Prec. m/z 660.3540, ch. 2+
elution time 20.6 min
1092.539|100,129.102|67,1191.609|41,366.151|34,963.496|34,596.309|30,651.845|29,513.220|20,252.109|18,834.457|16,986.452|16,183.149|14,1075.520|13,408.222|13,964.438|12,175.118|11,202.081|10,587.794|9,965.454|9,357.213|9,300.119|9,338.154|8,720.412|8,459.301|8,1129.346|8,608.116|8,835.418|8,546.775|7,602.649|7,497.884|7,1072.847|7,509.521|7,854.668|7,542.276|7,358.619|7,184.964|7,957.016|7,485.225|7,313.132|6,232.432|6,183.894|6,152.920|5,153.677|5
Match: KVEENNFGVRK
Confidence in the match: near certain, 99%
Close rivals: nothing close
Mass error: -4.5 ppm
Intensity explained: 56%
Backbone bonds with an ion: 6 of 10
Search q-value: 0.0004
Species: Flavobacterium johnsoniae
Observed mass: 1318.693 Da
Stretches of unproven order: N6-F7, G8-K11
Fragment ions:
1092.539,y9
129.102,y1-H2O
1191.609,y10
963.496,y8
596.309,y10^2
651.845,p-NH3^2
834.457,y7
1075.520,y9-NH3
587.794,y10-NH3^2
357.213,b3
720.412,y6
459.301,y4
546.775,y9^2

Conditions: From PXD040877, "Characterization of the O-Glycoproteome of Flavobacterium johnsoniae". Origin (species): Flavobacterium johnsoniae UW101. Recorded for this sample: strain: UW101; extract: SDS-PAGE gel bands, trypsin digest. The proteins had been digested by trypsin. Acquired on Orbitrap Fusion Lumos.